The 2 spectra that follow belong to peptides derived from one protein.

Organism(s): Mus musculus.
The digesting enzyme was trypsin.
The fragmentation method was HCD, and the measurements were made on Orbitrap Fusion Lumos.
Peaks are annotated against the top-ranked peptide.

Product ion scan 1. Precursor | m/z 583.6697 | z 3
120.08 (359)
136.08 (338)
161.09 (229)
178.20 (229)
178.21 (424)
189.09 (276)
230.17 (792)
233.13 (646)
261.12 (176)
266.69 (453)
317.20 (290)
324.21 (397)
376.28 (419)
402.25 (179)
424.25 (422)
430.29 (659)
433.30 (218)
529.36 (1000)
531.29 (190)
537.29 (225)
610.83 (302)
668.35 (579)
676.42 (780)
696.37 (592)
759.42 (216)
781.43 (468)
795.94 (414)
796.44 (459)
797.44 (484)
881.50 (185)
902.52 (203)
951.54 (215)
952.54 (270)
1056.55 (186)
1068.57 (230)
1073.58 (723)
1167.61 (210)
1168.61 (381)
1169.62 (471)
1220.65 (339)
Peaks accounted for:
376.28 → y1 +K[TMT6plex]
266.69 → y2^2 +R
324.21 → y3^2 +N[Deamidated]
424.25 → y5^2 +AE
1073.58 → y7 +PE
537.29 → y7^2
1220.65 → y8 +F
610.83 → y8^2
317.20 → b1 +[TMT6plex]-S
430.29 → b2 +L
529.36 → b3 +V
676.42 → b4 +F
902.52 → b6 +PE
759.42 → y4-17
1056.55 → y7-17
120.08 → immonium F
230.17 → intact tag
Sequences that fit:
* [TMT6plex]-SLVFPEAEN[Deamidated]RK[TMT6plex]: confident, 98%

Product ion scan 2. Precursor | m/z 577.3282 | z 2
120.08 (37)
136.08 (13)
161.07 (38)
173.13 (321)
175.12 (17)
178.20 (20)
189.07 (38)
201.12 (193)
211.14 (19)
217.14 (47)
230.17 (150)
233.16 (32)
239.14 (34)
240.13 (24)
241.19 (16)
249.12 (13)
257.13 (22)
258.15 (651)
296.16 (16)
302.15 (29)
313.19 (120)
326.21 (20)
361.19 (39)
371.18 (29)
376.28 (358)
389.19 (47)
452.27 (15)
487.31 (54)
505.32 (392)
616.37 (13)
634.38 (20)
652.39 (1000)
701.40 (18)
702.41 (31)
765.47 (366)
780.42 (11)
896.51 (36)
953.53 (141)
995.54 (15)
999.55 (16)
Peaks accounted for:
376.28 → y1 +K[TMT6plex]
505.32 → y2 +E
652.39 → y3 +F
765.47 → y4 +I
896.51 → y5 +M
953.53 → y6 +G
201.12 → b2 +SL
258.15 → b3 +G
389.19 → b4 +M
487.31 → y2-18
634.38 → y3-18
240.13 → b3-18
371.18 → b4-18
173.13 → a2
361.19 → a4
161.07 → internal-GM-28
189.07 → internal-GM
302.15 → internal-LGM
120.08 → immonium F
230.17 → intact tag
Sequences that fit:
* SLGMIFEK[TMT6plex]: confident, 99%

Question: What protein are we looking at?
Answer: Ornithine transcarbamylase, mitochondrial (Otc, P11725).

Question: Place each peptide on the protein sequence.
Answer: SLGMIFEK (81-88), SLVFPEAENRK (321-331).

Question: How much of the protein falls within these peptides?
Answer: Sequence coverage: 19/354 residues, 5%.